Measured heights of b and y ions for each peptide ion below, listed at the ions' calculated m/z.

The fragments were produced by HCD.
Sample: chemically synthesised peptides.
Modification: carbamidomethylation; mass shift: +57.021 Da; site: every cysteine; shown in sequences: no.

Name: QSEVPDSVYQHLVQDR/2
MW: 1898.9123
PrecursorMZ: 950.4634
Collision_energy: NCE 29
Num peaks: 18
175.12 230 y1
216.10 110 b2
345.14 280 b3
418.20 110 y3
444.21 130 b4
517.27 130 y4
622.82 150 y10(2+)
630.36 70 y5
728.86 470 y12(2+)
767.42 160 y6
778.40 100 y13(2+)
842.92 30 y14(2+)
895.47 40 y7
1058.54 270 y8
1157.61 30 y9
1244.64 180 y10
1359.67 40 y11
1456.72 999 y12

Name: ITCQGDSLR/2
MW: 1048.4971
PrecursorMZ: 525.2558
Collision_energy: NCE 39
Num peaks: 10
175.12 500 y1
215.14 230 b2
288.20 90 y2
375.24 999 y3
418.19 80 y7(2+)
490.26 130 y4
547.28 869 y5
675.34 709 y6
835.37 879 y7
936.42 519 y8

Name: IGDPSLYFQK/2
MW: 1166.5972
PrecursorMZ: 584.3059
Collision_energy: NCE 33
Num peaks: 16
147.11 80 y1
171.11 230 b2
275.17 110 y2
286.14 350 b3
422.24 320 y3
441.74 519 y7(2+)
470.22 40 b5
499.25 30 y8(2+)
583.31 30 b6
585.30 330 y4
698.39 190 y5
746.37 20 b7
785.42 340 y6
882.47 999 y7
997.50 130 y8
1054.52 470 y9

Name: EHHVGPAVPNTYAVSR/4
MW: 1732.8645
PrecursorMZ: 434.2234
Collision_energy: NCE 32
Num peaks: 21
175.12 180 y1
181.11 30 y3(2+)
262.15 450 y2
267.11 80 b2
280.63 50 b5(2+)
298.16 20 y5(2+)
329.16 30 b6(2+)
361.22 619 y3
364.68 150 b7(2+)
404.17 300 b3
405.71 10 y7(2+)
414.21 150 b8(2+)
432.26 999 y4
462.74 20 b9(2+)
503.24 110 b4
560.26 100 b5
595.32 190 y5
696.37 10 y6
728.35 180 b7
810.41 70 y7
827.42 210 b8